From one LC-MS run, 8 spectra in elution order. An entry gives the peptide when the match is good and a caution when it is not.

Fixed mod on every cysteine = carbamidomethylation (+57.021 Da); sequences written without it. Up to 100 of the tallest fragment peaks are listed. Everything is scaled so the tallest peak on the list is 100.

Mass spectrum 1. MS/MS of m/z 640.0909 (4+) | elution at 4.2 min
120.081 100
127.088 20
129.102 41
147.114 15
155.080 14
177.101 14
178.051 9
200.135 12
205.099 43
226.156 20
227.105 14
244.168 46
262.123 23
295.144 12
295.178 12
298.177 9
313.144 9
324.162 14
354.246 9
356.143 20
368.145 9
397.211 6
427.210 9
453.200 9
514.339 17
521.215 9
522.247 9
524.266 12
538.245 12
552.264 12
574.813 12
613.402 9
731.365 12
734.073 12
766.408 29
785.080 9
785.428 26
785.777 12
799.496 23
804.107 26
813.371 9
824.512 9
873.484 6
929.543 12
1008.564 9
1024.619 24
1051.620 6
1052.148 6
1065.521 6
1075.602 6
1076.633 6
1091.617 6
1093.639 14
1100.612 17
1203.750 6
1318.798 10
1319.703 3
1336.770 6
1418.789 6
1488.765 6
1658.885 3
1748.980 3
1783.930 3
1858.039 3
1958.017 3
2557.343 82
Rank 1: FGGPPEEVTVKPKS(+79.97)PQSVVAAKPK (confidence 0.98)
Modifications: phosphorylation on S14; Neutral mass: 2556.334 Da; Order not fixed by the main ion series: P4-V8, T9-P12, K13-S14, P15-Q16, S17-V18, A20-K22
Matched peaks:
- 120.081: F immonium
- 129.102: y1-H2O
- 147.114: y1
- 177.101: a2
- 205.099: b2
- 226.156: y2-H2O
- 244.168: y2
- 262.123: b3
- 453.200: internal PPEE
- 514.339: y5
- 521.215: internal KS(+79.97)PQ
- 574.813: y21⁴⁺
- 613.402: y6
- 785.080: y22³⁺
- 799.496: y8
- 804.107: y23³⁺
- 813.371: b8
- 1024.619: y10
- 1093.639: y11-H3PO4
- 1318.798: y13-H3PO4
- 1319.703: y12
- 2557.343: precursor

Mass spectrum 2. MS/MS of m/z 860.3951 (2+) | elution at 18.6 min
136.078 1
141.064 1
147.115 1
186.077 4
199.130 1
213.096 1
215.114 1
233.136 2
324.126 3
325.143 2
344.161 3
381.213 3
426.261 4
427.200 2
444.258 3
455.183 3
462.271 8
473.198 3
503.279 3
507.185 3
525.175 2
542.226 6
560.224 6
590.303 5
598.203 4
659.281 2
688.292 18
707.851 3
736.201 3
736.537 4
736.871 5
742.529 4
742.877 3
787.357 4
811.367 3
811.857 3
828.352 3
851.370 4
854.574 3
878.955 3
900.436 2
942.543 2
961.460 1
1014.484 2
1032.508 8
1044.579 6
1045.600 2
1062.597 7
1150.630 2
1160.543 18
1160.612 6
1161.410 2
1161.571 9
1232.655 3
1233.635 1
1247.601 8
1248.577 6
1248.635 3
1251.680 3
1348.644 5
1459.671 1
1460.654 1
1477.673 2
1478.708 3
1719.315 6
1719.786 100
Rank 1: GGQETSPYLVSSSS(+79.97)LK (confidence 0.65) or GGQETSPYLVSSS(+79.97)SLK (confidence 0.15) or GGQETSPYLVSS(+79.97)SSLK (confidence 0.15)
The peaks do not settle the modification site.
Neutral mass: 1718.776 Da
Matched peaks (first sequence):
- 136.078: Y immonium
- 147.115: y1
- 215.114: a3
- 427.200: y3
- 455.183: b5-H2O
- 473.198: b5
- 503.279: y5-H3PO4
- 542.226: b6-H2O
- 560.224: b6
- 590.303: y6-H3PO4
- 688.292: y6
- 787.357: y7
- 900.436: y8
- 1014.484: b10-H2O
- 1032.508: b10
- 1062.597: y10-H3PO4
- 1160.543: y10
- 1247.601: y11
- 1348.644: y12
- 1459.671: y13-H2O
- 1460.654: y13-NH3
- 1477.673: y13
- 1719.786: precursor

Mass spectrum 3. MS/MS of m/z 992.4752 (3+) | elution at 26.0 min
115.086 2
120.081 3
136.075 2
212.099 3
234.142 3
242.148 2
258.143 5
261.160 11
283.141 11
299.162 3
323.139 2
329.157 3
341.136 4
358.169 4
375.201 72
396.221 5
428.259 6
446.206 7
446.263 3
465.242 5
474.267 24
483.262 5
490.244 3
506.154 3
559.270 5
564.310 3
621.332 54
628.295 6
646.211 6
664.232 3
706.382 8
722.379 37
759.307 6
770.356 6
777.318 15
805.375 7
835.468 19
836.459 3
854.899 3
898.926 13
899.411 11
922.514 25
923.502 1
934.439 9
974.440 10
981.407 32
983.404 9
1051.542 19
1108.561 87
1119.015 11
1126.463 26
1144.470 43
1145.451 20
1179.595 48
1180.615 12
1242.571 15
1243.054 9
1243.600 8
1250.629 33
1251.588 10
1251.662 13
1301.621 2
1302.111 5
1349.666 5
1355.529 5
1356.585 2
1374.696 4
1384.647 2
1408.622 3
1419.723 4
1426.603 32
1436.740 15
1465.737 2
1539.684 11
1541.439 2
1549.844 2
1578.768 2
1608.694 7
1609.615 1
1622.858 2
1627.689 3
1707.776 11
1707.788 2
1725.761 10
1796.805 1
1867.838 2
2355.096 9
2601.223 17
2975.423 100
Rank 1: M(+15.99)GADDGTLGFYPNAISVAAGESITFVNNK (confidence 0.99)
Modifications: oxidation on M1; Neutral mass: 2974.404 Da; Order not fixed by the main ion series: M1-D5, G6-T7, G9-F10, P12-A14, S16-V17, N28-K29
Matched peaks:
- 120.081: F immonium
- 136.075: Y immonium
- 242.148: internal VAA
- 258.143: internal SVA
- 261.160: y2
- 283.141: internal PNA
- 358.169: y3-NH3
- 375.201: y3
- 446.206: internal YPNA
- 474.267: y4
- 506.154: b5
- 621.332: y5
- 646.211: b7-H2O
- 664.232: b7
- 722.379: y6
- 759.307: b8-H2O
- 777.318: b8
- 835.468: y7
- 922.514: y8
- 981.407: b10
- 1051.542: y9
- 1108.561: y10
- 1126.463: b11-H2O
- 1144.470: b11
- 1179.595: y11
- 1250.629: y12
- 1419.723: y14-NH3
- 1426.603: b14
- 1436.740: y14
- 1539.684: b15
- 1549.844: y15
- 1608.694: b16-H2O
- 1707.776: b17-H2O
- 1725.761: b17
- 1796.805: b18
- 1867.838: b19
- 2355.096: b24
- 2601.223: b26
- 2975.423: precursor

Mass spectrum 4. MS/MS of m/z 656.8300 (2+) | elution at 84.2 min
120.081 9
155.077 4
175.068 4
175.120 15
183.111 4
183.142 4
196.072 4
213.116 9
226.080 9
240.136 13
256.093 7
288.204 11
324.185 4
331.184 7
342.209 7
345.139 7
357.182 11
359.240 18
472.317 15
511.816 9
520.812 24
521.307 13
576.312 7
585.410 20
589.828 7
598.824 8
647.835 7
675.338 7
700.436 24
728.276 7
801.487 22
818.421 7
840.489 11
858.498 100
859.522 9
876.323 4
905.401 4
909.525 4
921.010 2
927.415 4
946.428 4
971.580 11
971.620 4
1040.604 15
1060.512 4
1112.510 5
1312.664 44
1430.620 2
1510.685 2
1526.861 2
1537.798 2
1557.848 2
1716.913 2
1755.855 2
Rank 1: SSS(+79.97)LGTDLIALR (confidence 0.98)
Modifications: phosphorylation on S3; Neutral mass: 1311.645 Da; Order not fixed by the main ion series: none
Matched peaks:
- 175.068: b2
- 175.120: y1
- 288.204: y2
- 342.209: y3-NH3
- 357.182: b4-H3PO4
- 359.240: y3
- 472.317: y4
- 520.812: y10-H3PO4²⁺
- 585.410: y5
- 647.835: precursor-H2O²⁺
- 700.436: y6
- 801.487: y7
- 840.489: y8-H2O
- 858.498: y8
- 971.580: y9
- 1040.604: y10-H3PO4

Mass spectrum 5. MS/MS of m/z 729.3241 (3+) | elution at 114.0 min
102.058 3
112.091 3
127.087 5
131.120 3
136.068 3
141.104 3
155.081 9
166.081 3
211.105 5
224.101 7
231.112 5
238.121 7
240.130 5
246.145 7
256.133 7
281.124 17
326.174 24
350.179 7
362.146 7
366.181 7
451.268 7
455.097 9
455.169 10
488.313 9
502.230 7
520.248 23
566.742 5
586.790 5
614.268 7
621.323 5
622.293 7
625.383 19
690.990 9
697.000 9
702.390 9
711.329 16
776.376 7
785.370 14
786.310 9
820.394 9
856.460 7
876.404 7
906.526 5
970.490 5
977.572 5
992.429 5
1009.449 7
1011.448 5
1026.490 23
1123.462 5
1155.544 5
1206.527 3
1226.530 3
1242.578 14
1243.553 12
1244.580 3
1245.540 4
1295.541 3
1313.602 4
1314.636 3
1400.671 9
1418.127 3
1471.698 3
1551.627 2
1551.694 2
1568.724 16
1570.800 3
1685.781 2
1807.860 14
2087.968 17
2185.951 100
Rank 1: GPGS(+79.97)PAAPASASEGNDDHSILR (confidence 0.99)
Modifications: phosphorylation on S4; Neutral mass: 2184.950 Da; Order not fixed by the main ion series: G1-P2, G3-S4, P5-A6, G14-D17, S19-R22
Matched peaks:
- 127.087: a2
- 155.081: b2
- 281.124: b4-H3PO4
- 451.268: internal HSIL
- 488.313: y4
- 520.248: b7-H3PO4
- 625.383: y5
- 786.310: b9
- 820.394: y16²⁺
- 1026.490: y9
- 1155.544: y10
- 1242.578: y11
- 1313.602: y12
- 1471.698: y14
- 1551.694: y15-NH3
- 1568.724: y15
- 1807.860: y18
- 2185.951: precursor

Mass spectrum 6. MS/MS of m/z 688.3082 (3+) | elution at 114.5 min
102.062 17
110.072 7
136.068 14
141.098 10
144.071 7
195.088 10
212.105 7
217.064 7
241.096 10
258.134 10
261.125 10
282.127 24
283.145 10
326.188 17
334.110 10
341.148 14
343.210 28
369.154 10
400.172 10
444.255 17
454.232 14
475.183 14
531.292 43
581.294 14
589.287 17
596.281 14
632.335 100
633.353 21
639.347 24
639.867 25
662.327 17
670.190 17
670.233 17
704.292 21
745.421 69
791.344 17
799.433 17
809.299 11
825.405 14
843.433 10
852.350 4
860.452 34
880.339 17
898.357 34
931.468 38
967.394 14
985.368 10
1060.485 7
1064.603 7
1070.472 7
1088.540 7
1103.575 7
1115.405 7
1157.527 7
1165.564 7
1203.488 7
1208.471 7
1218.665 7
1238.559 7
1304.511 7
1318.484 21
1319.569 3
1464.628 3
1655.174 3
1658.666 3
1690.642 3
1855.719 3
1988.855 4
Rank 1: RDSLS(+79.97)TSASM(+15.99)ADLTSTPAR (confidence 0.40) or RDS(+79.97)LSTSASM(+15.99)ADLTSTPAR (confidence 0.20) or RDSLST(+79.97)SASM(+15.99)ADLTSTPAR (confidence 0.20) or RDSLSTS(+79.97)ASM(+15.99)ADLTSTPAR (confidence 0.15)
The peaks do not settle the modification site.
Neutral mass: 2061.903 Da
Matched peaks (first sequence):
- 326.188: y3-NH3
- 334.110: internal M(+15.99)AD
- 343.210: y3
- 444.255: y4
- 454.232: b4-H2O
- 531.292: y5
- 632.335: y6
- 662.327: y13²⁺
- 745.421: y7
- 843.433: y8-NH3
- 852.350: b16-NH3²⁺
- 860.452: y8
- 880.339: b8-H2O
- 898.357: b8
- 931.468: y9
- 967.394: b9-H2O
- 1115.405: b10-NH3
- 1165.564: y11
- 1203.488: b11
- 1318.484: b12

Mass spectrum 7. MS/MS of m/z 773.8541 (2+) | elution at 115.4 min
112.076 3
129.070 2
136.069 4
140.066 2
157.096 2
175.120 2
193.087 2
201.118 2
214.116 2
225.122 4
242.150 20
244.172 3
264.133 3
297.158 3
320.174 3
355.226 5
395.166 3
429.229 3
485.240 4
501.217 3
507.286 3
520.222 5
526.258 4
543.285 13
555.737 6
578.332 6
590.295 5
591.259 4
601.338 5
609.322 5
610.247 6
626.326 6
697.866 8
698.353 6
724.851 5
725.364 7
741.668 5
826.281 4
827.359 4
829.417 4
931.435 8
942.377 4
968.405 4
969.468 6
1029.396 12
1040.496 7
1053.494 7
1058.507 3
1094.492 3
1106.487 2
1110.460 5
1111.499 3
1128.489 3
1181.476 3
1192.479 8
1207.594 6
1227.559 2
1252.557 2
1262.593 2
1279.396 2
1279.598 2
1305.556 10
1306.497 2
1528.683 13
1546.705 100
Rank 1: IQLYSM(+15.99)AT(+79.97)PNGQK (confidence 0.99)
Modifications: oxidation on M6 and phosphorylation on T8; Neutral mass: 1545.694 Da; Order not fixed by the main ion series: I1-Q2, M6-T8, P9-K13
Matched peaks:
- 225.122: b2-NH3
- 242.150: b2
- 526.258: y5-NH3
- 543.285: y5
- 626.326: y6-H3PO4
- 724.851: precursor-H3PO4²⁺
- 931.435: y9-H3PO4
- 942.377: y8
- 1029.396: y9
- 1094.492: y10-H3PO4
- 1192.479: y10
- 1207.594: y11-H3PO4
- 1305.556: y11
- 1546.705: precursor

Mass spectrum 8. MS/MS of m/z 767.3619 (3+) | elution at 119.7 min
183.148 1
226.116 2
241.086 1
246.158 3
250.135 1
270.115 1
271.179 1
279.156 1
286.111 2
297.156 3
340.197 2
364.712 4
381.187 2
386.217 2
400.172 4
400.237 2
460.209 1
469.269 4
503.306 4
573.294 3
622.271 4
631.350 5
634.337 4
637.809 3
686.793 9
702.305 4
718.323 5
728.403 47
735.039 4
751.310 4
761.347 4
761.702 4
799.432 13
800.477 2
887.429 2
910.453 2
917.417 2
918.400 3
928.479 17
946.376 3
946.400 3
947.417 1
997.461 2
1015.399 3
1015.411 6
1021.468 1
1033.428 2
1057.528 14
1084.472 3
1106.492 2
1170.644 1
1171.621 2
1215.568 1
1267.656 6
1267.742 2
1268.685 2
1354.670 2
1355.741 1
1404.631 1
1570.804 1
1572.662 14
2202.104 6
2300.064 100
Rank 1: RRSS(+79.97)YSESPLEEAPQASVAR (confidence 0.65) or RRSSYS(+79.97)ESPLEEAPQASVAR (confidence 0.15) or RRS(+79.97)SYSESPLEEAPQASVAR (confidence 0.10)
The peaks do not settle the modification site.
Neutral mass: 2299.064 Da
Matched peaks (first sequence):
- 226.116: internal PQ
- 246.158: y2
- 297.156: internal APQ
- 364.712: y7²⁺
- 400.172: b6-H2O²⁺
- 400.237: b3
- 469.269: b4-H3PO4
- 573.294: b10-H3PO4²⁺
- 622.271: b10²⁺
- 631.350: y6
- 634.337: y12²⁺
- 637.809: b11-H3PO4²⁺
- 686.793: b11²⁺
- 728.403: y7
- 751.310: b12²⁺
- 761.347: precursor-H2O³⁺
- 799.432: y8
- 928.479: y9
- 946.376: b7
- 1015.399: b8-H2O
- 1033.428: b8
- 1057.528: y10
- 1267.656: y12
- 1354.670: y13
- 1572.662: b13
- 2300.064: precursor

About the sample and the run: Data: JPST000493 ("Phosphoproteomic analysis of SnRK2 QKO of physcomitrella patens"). The sample: organism: Physcomitrella patens. For digestion, trypsin was used. Data acquired on TripleTOF 5600.